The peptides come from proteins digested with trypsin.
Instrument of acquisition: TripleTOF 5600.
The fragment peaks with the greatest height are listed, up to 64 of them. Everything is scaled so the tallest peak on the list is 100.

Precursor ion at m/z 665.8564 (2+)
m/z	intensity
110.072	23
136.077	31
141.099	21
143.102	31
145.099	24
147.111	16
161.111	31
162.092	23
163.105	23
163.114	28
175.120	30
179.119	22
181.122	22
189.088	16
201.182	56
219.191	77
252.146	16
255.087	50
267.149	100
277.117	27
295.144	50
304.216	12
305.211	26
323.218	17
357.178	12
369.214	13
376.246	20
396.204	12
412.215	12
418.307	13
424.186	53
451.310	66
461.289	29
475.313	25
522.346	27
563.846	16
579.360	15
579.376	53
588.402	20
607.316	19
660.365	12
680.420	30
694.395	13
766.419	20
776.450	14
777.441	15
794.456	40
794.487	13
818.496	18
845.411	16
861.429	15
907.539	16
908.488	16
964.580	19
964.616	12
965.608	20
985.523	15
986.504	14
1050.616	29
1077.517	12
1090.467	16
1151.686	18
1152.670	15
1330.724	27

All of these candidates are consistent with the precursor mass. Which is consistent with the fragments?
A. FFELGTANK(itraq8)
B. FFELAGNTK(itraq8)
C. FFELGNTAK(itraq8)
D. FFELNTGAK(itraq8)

Candidate D.

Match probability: 0.99
Labelled peaks:
y1	451.310
y2	522.346
y3	579.376
y4	680.420
y5	794.456
y6	907.539
b2	295.144
b3	424.186
y5-18	776.450
y5-17	777.441
a2	267.149
parent	1330.724
whole tag	305.211